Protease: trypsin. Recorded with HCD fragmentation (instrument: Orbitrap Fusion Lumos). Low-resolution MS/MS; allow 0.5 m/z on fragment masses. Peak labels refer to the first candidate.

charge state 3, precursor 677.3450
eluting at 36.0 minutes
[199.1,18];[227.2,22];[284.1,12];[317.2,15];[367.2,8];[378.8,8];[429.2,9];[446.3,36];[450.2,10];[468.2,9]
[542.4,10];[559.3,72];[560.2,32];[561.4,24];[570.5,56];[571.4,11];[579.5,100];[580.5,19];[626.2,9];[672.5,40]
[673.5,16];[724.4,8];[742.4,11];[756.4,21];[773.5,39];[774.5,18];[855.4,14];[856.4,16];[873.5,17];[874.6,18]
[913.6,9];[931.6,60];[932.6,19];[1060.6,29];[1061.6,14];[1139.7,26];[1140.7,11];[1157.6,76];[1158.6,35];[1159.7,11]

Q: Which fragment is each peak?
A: [(317.2, "y3+ +AAR"), (446.3, "y4+ +E"), (559.3, "y5+ +L"), (672.5, "y6+ +I"), (773.5, "y7+ +T"), (874.6, "y8+ +T"), (931.6, "y9+ +G"), (1060.6, "y10+ +E"), (1157.6, "y11+ +P"), (579.5, "y11++"), (429.2, "y4-NH3+"), (913.6, "y9-H2O+"), (756.4, "b7-H2O+"), (855.4, "b8-H2O+"), (856.4, "b8-NH3+"), (542.4, "b5+ or y5-NH3+"), (873.5, "b8+ or y16++"), (560.2, "y5+ 13C"), (673.5, "y6+ 13C"), (932.6, "y9+ 13C"), (1061.6, "y10+ 13C"), (1158.6, "y11+ 13C")]

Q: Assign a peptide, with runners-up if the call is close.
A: INGQEMTVPEGTTILEAAR (prob. 99%)

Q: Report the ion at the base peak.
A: The peak at m/z 579.5 is y11++: the last 11 residues (PEGTTILEAAR), charge 2+.

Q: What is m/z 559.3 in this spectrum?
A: The peak at m/z 559.3 belongs to y5+, i.e. the last 5 residues (LEAAR), charge 1+.

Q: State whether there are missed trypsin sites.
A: None present.